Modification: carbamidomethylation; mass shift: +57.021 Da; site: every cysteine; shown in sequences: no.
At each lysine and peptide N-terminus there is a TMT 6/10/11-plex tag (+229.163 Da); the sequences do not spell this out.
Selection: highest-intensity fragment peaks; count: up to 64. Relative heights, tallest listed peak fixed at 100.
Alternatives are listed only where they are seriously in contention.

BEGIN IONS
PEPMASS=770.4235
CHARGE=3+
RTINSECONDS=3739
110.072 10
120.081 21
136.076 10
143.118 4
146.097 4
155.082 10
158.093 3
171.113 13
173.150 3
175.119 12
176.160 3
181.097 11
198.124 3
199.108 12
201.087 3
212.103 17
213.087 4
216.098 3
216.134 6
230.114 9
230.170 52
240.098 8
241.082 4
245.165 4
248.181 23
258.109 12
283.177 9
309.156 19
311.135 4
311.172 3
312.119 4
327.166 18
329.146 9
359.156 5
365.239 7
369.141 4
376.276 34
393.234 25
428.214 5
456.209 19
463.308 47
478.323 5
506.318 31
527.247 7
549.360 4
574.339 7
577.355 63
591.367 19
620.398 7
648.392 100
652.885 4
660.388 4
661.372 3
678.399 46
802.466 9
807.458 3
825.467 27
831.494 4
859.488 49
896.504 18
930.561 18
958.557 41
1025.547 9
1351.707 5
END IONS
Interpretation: YLAAPGGVPTQEAFSQSK (very strong)
Formula: C99[13C]8H167N23[15N]2O31; Calculated monoisotopic mass: 2308.2469 Da; Explained intensity: 89%; Protein: Dihydroxy-acid dehydratase (ilvD, Q31QL1); Organism: Synechococcus elongatus; Neutral mass: 2308.249 Da; Order not fixed by the main ion series: P5-G6, P9-Q11
Explained peaks: 120.081 is immonium F | 136.076 is immonium Y | 155.082 is internal-PG | 171.113 is internal-PT-CO | 181.097 is internal-PT-H2O | 199.108 is internal-PT | 201.087 is internal-EA | 212.103 is internal-PGG | 216.098 is internal-SQ | 230.114 is internal-TQ | 230.170 is cleaved tag | 240.098 is internal-QE-H2O | 258.109 is internal-QE | 309.156 is internal-PTQ-H2O | 311.135 is internal-QEA-H2O | 311.172 is internal-PGGV | 327.166 is internal-PTQ | 329.146 is internal-QEA | 359.156 is internal-TQE | 365.239 is a1 | 376.276 is y1 | 393.234 is b1 | 456.209 is internal-PTQE | 463.308 is y2 | 478.323 is a2 | 506.318 is b2 | 527.247 is internal-PTQEA | 549.360 is a3 | 574.339 is y3-NH3 | 577.355 is b3 | 591.367 is y3 | 620.398 is a4 | 648.392 is b4 | 660.388 is y4-H2O | 661.372 is y4-NH3 | 678.399 is y4 | 802.466 is b6 | 807.458 is y5-H2O | 825.467 is y5 | 831.494 is a7 | 859.488 is b7 | 896.504 is y6 | 930.561 is a8 | 958.557 is b8 | 1025.547 is y7 | 1351.707 is y10

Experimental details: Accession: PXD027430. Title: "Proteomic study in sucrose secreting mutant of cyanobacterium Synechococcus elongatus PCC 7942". Sample origin: Synechococcus elongatus PCC 7942 = FACHB-805. Digest: trypsin. Source instrument: Q Exactive HF.